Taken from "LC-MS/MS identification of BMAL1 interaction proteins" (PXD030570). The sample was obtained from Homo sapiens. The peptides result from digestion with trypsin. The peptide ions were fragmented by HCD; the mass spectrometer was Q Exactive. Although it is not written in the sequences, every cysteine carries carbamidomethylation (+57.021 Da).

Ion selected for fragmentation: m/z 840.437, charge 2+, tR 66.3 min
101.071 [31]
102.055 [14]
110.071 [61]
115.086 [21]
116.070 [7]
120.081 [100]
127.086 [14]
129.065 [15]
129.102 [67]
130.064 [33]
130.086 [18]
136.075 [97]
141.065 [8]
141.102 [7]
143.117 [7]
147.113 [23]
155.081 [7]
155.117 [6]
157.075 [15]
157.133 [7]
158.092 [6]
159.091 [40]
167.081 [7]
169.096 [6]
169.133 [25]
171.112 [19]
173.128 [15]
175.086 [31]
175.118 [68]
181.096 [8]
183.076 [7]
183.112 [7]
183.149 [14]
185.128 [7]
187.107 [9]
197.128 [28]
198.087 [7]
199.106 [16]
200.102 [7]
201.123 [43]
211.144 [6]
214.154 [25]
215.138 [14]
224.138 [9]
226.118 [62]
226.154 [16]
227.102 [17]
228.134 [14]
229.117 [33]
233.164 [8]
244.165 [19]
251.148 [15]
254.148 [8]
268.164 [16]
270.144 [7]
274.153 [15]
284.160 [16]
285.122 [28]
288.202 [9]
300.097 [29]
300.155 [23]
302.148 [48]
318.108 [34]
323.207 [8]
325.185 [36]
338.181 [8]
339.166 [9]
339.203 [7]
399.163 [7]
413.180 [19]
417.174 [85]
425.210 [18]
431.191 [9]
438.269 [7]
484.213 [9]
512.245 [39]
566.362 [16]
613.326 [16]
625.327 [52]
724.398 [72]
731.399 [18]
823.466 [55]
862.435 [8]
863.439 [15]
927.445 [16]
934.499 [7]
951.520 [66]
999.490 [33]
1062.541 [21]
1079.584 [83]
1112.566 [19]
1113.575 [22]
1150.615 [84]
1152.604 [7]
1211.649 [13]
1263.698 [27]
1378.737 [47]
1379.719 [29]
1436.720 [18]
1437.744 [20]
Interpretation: VW(ox)DLAQQVVLSSYR
Confidence: 0.70
Peak annotations:
175.118 → y1
338.181 → y2
425.210 → y3
512.245 → y4
625.327 → y5
724.398 → y6
823.466 → y7
951.520 → y8
1079.584 → y9
1150.615 → y10
1263.698 → y11
1378.737 → y12
302.148 → b2
417.174 → b3
158.092 → y1-NH3
934.499 → y8-NH3
1062.541 → y9-NH3
399.163 → b3-H2O
274.153 → a2
300.155 → DLA internal
431.191 → W(ox)DL internal
101.071 → immonium Q
136.075 → immonium Y
159.091 → immonium W